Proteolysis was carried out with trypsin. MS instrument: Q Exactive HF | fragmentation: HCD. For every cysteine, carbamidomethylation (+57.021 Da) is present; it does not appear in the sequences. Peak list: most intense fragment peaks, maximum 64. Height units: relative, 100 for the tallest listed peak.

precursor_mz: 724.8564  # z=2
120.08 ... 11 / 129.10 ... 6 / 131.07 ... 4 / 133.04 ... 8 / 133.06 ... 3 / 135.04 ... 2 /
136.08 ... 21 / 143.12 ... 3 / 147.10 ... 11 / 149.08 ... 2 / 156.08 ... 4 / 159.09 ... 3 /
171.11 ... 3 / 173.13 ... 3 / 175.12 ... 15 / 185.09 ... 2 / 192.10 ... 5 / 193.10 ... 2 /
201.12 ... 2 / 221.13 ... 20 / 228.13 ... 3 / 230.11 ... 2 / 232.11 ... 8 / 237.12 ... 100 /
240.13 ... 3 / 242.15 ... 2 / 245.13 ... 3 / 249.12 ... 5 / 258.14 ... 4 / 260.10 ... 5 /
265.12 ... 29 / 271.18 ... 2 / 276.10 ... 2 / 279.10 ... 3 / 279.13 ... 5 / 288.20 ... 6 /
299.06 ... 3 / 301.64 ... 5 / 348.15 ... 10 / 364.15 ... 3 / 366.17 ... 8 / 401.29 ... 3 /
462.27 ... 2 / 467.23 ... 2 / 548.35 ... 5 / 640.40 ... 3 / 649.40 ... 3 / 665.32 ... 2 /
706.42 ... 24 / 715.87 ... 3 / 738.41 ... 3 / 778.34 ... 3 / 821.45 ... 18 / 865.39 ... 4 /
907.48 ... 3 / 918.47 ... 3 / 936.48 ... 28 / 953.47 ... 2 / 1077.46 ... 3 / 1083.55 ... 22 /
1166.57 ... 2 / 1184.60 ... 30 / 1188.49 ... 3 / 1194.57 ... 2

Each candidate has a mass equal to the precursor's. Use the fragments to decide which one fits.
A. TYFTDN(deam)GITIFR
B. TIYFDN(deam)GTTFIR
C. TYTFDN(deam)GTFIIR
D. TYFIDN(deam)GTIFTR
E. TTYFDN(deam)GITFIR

C - TYTFDN(deam)GTFIIR.

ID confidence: confident
Peak identities:
237.12	a2
1184.60	y10
265.12	b2
936.48	y8
706.42	y6
1083.55	y9
136.08	immonium Y
221.13	internal TF-CO
821.45	y7
175.12	y1
120.08	immonium F
348.15	b3-H2O
366.17	b3
288.20	y2
548.35	y4
249.12	internal TF
401.29	y3
649.40	y5
918.47	y8-H2O
364.15	internal TFD
271.18	y2-NH3
665.32	y11-H2O(2+)